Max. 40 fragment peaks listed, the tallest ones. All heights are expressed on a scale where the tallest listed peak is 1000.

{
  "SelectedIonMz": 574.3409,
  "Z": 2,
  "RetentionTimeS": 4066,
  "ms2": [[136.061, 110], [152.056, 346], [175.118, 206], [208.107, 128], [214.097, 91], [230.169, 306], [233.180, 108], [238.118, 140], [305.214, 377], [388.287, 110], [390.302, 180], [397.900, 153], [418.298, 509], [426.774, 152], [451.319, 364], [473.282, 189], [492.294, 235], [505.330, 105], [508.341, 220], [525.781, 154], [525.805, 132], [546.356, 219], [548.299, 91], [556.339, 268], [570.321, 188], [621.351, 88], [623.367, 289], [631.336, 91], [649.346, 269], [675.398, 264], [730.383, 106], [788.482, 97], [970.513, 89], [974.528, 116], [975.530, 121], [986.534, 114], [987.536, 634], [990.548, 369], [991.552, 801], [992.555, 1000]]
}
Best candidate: (tmtpro)-LQELQGR [0.90]
Modified residues: a TMTpro tag on the N-terminus; Elemental formula: C43[13C]7H87N13[15N]2O15; Monoisotopic mass: 1146.6682 Da; Precursor error: -0.8 ppm; Explained intensity: 23%; Bonds covered: 5 of 6; Observed mass: 1146.667 Da; Residues whose order the peaks leave open: Q5-G6
Peak annotations: {"175.12": "y1", "305.21": "whole tag", "390.30": "a1", "418.30": "b1", "473.28": "y4", "546.36": "b2", "675.40": "b3", "730.38": "y6", "788.48": "b4"}

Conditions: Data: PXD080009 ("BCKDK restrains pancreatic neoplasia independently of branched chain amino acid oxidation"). Organism of origin: Mus musculus. Mouse pancreas tissue from a KRAS G12D PanIN model was analysed to study the role of BCKDK and BCKDH complex loss in pancreatic neoplasia. Phosphopeptides were enriched and quantified with TMT 16-plex labelling. Digestion enzyme: trypsin. Fragmentation by HCD; spectra measured on Orbitrap Fusion Lumos.